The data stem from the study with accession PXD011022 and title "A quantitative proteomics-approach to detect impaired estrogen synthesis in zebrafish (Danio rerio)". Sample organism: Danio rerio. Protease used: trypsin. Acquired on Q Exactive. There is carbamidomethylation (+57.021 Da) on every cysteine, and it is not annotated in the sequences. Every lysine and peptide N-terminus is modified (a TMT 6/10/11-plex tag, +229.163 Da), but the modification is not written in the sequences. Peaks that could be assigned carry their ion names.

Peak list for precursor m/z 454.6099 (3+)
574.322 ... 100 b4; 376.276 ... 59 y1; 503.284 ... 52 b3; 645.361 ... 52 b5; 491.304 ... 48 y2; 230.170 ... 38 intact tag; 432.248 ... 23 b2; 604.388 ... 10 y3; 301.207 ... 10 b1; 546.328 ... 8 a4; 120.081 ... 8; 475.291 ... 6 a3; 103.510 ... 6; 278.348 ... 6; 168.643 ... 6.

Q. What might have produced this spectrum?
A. AMAAALLDK
Assignment confidence: 0.99

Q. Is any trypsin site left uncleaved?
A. Count: 0.